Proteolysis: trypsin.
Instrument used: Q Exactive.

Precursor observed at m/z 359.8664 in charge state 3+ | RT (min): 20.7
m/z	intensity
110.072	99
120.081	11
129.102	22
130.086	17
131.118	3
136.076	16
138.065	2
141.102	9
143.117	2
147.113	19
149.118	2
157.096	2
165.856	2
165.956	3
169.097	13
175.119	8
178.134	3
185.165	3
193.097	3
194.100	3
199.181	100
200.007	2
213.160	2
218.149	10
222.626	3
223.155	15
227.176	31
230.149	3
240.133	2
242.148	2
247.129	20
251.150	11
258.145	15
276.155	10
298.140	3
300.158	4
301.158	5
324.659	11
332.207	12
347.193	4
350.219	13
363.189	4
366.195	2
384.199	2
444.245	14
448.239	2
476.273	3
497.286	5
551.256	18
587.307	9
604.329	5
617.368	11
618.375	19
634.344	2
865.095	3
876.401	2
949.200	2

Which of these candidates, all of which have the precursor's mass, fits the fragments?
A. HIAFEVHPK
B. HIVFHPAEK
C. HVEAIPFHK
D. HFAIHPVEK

B, i.e. HIVFHPAEK.

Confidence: 99%
What each peak is: 147.113: y1 | 276.155: y2 | 347.193: y3 | 444.245: y4 | 222.626: y4^2 | 251.150: b2 | 350.219: b3 | 497.286: b4 | 634.344: b5 | 129.102: y1-H2O | 130.086: y1-NH3 | 258.145: y2-H2O | 332.207: b3-H2O | 223.155: a2 | 141.102: int PA-CO | 169.097: int PA | 185.165: int IV-CO | 213.160: int IV | 298.140: int PAE | 110.072: immonium H | 120.081: immonium F